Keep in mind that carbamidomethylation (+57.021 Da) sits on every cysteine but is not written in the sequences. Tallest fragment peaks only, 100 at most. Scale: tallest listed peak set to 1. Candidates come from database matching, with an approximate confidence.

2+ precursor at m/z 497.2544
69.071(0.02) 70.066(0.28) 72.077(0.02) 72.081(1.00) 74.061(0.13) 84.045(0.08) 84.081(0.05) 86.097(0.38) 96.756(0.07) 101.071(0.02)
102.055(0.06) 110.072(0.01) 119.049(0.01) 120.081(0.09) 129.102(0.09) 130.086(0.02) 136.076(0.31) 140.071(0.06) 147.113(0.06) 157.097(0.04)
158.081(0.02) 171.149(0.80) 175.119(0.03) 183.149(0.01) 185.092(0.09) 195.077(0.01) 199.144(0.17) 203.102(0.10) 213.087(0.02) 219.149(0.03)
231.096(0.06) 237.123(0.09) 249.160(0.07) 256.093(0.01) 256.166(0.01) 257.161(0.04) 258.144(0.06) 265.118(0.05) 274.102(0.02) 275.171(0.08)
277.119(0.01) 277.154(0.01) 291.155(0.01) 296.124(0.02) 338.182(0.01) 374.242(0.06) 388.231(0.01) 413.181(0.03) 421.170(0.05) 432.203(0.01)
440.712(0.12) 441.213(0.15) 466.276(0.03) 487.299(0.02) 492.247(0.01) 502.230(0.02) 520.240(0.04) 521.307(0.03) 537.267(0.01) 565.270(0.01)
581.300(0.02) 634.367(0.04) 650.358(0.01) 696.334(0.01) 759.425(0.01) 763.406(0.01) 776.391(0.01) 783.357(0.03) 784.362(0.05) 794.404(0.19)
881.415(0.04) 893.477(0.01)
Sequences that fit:
1) TEEFVVNR (98%)
Modifications: none
Chemical formula: C43H68N12O15
Theoretical neutral mass: 992.4927 Da
Error: +1.5 ppm
Matched intensity: 29%
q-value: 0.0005
Protein: tRNA-binding domain-containing protein (TRIADDRAFT_56472, B3RY85)
Location: 190-197
Precursor neutral mass: 992.494 Da
Peak labels: imm(V) (72.081); a(1) (74.061); a(2) (203.102); imm(F) (120.081); imm(E-H2O) (84.045); imm(E) (102.055); b(2) (231.096); y(5) (634.367); y(1) (175.119); b(2)-H2O (213.087); y(4) (487.299); y(6) (763.406); y(3) (388.231)

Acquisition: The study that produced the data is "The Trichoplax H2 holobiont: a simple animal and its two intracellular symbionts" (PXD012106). The sample under study is from Trichoplax sp. H2. The sample: material: whole animals. Proteolysis: trypsin. Which instrument and fragmentation? Q Exactive and HCD.